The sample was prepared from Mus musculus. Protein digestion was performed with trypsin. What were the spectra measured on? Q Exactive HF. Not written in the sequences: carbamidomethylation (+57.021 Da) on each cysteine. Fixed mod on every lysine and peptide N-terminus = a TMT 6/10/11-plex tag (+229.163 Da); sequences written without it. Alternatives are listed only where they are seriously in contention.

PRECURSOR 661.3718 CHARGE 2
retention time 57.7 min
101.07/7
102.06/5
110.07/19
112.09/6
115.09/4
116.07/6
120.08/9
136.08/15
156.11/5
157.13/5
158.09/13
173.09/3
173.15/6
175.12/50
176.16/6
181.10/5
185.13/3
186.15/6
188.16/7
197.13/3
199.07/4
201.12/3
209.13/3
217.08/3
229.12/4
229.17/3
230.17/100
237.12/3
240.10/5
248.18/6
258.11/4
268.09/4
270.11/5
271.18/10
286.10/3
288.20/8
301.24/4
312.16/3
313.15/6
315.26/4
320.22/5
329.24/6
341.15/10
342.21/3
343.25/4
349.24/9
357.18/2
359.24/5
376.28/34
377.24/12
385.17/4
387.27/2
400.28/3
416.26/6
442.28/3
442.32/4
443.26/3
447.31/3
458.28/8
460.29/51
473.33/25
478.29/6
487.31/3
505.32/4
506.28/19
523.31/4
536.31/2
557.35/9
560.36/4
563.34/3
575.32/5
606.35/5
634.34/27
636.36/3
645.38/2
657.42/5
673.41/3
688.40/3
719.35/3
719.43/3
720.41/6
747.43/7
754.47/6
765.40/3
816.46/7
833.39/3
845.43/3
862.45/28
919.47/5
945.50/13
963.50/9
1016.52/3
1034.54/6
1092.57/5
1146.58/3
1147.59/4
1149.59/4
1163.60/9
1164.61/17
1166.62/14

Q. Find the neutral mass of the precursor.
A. 1320.729 Da, i.e. (m/z − 1.00728) × 2.

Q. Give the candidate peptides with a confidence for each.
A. FEQLDTAIR (0.99)

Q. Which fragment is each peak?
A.
ion	m/z
intact tag	230.17
y4	460.29
y1	175.12
b5	862.45
b3	634.34
b2	506.28
y8	945.50
y1-NH3	158.09
b1	377.24
y2-NH3	271.18
a1	349.24
b6	963.50
immonium F	120.08
y2	288.20
immonium Q	101.07
b4	747.43
y7	816.46
a2	478.29
b7	1034.54
immonium R-NH3	112.09
immonium E	102.06
a3	606.35
y3	359.24
y5	575.32
b5-NH3	845.43
a4	719.43
y6	688.40
y4-NH3	443.26
b7-H2O	1016.52
y4-H2O	442.28
y3-NH3	342.21
internal QLD	357.18